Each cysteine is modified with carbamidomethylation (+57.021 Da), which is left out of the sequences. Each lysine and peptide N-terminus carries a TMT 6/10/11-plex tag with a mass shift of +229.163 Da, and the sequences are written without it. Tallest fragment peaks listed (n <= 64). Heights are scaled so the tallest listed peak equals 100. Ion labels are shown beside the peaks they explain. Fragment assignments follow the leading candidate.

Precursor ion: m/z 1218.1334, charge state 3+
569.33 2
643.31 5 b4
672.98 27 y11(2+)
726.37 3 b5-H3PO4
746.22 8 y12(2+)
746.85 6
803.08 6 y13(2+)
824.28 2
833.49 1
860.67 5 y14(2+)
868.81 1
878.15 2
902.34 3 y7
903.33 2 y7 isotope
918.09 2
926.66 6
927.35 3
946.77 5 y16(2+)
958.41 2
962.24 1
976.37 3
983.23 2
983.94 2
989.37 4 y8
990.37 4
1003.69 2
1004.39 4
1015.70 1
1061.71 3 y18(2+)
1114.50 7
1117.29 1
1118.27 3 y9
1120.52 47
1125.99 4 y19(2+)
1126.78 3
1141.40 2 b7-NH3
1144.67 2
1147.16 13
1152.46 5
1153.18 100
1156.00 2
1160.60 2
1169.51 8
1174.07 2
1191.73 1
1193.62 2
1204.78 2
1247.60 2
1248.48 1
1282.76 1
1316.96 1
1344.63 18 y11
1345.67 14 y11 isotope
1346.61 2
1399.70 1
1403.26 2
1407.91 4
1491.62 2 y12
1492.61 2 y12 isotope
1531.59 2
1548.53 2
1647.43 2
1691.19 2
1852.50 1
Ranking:
1) GNIET[Phospho]S[Phospho]S[Phospho]EDEDDTADLFPEESGFEHAWR	0.98
Molecular formula: C143[13C]4H214N36[15N]O66P3; Intensity explained: 30%; Cleavages seen: 11 of 27; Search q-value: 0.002; From protein: ESF1 homolog (ESF1, Q9H501); Organism: Homo sapiens; Measured neutral mass: 3651.378 Da; Residues whose order the peaks leave open: G1-E4, T5-D9, T13-A14, P18-E19, G22-R28

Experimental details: The sample was prepared from Homo sapiens. Sample details: strain: HEK293T; material: cells; extract: phosphopeptide enrichment (Fe-NTA); fraction: 4. The protease here was trypsin. Mass spectrometer Orbitrap Fusion Lumos, fragmentation CID. Expect fragment mass errors of up to 0.5 m/z.